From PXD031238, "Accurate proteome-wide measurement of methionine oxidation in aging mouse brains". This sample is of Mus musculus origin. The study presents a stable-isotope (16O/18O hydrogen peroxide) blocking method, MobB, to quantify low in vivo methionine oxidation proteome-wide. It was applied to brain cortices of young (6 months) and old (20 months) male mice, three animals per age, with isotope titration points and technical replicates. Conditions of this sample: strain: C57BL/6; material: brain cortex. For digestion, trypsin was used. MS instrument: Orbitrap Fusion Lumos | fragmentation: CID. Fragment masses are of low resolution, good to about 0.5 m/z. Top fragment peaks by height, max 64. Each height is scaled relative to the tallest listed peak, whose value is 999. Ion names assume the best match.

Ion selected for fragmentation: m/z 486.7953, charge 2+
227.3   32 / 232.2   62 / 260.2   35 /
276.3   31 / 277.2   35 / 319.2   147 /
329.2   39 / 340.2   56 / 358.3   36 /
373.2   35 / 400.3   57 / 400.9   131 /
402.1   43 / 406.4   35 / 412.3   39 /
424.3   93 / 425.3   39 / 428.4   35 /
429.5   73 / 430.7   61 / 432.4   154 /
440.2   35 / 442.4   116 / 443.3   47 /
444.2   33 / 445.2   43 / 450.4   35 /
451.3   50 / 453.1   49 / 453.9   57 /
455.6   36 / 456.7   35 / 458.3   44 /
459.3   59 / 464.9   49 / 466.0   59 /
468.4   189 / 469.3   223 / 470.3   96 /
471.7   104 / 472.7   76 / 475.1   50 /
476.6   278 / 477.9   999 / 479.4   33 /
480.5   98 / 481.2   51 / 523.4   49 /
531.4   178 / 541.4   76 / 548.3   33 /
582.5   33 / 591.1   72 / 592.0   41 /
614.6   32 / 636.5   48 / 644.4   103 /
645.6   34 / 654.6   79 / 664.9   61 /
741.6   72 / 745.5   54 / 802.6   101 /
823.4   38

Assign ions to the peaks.
y2 +GR = 232.2, y3 +S = 319.2, y4 +L = 432.4, y5 +V = 531.4, y6 +L = 644.4, y7 +T = 745.5, y8 +G = 802.6, b4 = 329.2, b5 +L = 442.4, b6 +V = 541.4, b7 +L = 654.6, b8 +S = 741.6, b5-H2O = 424.3, b6-H2O = 523.4, b7-H2O = 636.5, precursor-H2O++ = 477.9, b5 M+1 = 443.3, y6 M+1 = 645.6

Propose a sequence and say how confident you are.
1. GLGTLVLSGR (very strong)

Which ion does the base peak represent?
Peak at m/z 477.9, assigned precursor-H2O++: the whole peptide after loss of water.